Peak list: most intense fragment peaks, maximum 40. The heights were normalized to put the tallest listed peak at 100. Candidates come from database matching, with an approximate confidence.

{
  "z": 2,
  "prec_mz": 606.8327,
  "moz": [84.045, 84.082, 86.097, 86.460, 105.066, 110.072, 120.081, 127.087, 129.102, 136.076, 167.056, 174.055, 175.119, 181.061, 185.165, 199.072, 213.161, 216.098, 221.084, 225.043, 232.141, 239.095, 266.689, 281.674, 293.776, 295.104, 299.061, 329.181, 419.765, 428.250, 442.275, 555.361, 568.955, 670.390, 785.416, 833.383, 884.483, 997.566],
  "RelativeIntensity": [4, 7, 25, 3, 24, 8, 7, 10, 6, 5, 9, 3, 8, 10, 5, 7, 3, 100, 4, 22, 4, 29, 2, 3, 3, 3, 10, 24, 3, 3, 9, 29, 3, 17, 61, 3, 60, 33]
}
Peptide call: SQIVN(deam)DLPLGR (confidence 0.99)
Modified residues: deamidation on N5; Elemental formula: C52H89N15O18; Calculated monoisotopic mass: 1211.6510 Da; Share of listed intensity explained: 69%; From protein: Thioredoxin peroxidase (tsaA_2, A0A071LCV2); Species: Pseudomonas aeruginosa; Order taken from the database: S1-Q2, P8-L9
Explained peaks: 84.045 [imm Q-NH3], 86.097 [imm L/I], 175.119 [y1], 185.165 [internal IV-CO], 199.072 [b2-NH3], 213.161 [internal IV], 216.098 [b2], 232.141 [y2], 329.181 [b3], 428.250 [b4], 442.275 [y4], 555.361 [y5], 670.390 [y6], 785.416 [y7], 884.483 [y8], 997.566 [y9]

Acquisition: Origin (species): Pseudomonas aeruginosa BWHPSA046. Sample details: strain: PAO1; material: total cell lysate; extract: streptavidin enrichment of desthiobiotin-clicked proteins. Proteins were proteolysed with trypsin. Source instrument: Q Exactive Plus. Multiply charged fragments may be listed at their singly charged m/z, since the data were charge-deconvoluted.